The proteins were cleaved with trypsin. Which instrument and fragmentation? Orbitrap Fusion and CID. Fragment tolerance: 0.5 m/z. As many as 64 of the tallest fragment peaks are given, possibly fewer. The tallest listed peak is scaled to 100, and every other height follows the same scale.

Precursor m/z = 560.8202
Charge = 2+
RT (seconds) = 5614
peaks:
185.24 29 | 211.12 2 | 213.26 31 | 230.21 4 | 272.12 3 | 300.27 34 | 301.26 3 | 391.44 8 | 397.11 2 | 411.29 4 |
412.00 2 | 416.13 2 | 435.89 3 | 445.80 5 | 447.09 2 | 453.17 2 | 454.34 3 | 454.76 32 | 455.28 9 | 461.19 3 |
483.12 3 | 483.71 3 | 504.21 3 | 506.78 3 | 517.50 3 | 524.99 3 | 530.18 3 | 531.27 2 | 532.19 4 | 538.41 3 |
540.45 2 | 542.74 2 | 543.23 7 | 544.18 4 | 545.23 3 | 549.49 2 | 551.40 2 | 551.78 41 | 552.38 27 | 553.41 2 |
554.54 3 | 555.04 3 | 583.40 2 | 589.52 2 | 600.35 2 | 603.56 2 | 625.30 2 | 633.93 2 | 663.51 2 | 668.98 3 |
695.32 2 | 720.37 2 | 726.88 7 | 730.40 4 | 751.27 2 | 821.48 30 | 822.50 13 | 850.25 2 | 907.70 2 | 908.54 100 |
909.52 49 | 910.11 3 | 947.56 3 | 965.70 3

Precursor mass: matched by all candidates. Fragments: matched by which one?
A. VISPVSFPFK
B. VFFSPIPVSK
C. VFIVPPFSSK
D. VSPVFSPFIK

A fits best.

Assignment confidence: confident
Interpreted peaks: y3 = 391.44 | y4 = 538.41 | y7 = 821.48 | y7^2+ = 411.29 | y8 = 908.54 | y8^2+ = 454.76 | b2 = 213.26 | b3 = 300.27 | b6 = 583.40 | b7 = 730.40 | a2 = 185.24 | precursor-H2O^2+ = 551.78 | y7 iso1 = 822.50 | y8 iso1 = 909.52